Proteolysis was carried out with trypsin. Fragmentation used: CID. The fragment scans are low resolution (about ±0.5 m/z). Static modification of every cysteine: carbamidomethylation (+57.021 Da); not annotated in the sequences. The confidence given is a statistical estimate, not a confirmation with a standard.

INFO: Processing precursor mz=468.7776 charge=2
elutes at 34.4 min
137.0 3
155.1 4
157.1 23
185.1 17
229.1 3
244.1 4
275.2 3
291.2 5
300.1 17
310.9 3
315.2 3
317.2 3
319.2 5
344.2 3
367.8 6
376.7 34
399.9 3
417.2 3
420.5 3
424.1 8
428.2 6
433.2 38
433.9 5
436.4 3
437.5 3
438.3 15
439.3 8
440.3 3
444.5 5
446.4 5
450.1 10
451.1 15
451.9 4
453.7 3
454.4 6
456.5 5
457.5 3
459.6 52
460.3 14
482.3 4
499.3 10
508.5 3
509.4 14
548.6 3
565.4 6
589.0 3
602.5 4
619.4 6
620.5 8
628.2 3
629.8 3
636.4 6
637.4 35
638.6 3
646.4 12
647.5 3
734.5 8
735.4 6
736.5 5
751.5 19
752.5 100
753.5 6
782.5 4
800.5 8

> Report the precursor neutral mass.
935.541 Da; that is (m/z − 1.00728) times 2.

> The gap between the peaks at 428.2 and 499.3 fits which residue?
Peak-to-peak difference 71.1; matches alanine (A), residue mass 71.0.

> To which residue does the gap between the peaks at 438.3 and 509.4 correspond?
Measured gap 71.1 versus residue mass 71.0: a match to alanine (A).

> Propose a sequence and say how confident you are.
ALDQAFK(+8)K(+8) [99%]

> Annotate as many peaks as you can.
155.1 -> y1; 291.2 -> y2; 438.3 -> y3; 509.4 -> y4; 637.4 -> y5; 752.5 -> y6; 376.7 -> y6^2; 433.2 -> y7^2; 185.1 -> b2; 300.1 -> b3; 428.2 -> b4; 499.3 -> b5; 646.4 -> b6; 782.5 -> b7; 619.4 -> y5-18; 734.5 -> y6-18; 482.3 -> b5-17; 157.1 -> a2; 459.6 -> prec-18^2; 638.6 -> y5 iso1; 647.5 -> b6 iso1; 753.5 -> y6 iso1

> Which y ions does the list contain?
y1, y2, y3, y4, y5, y6 and y7.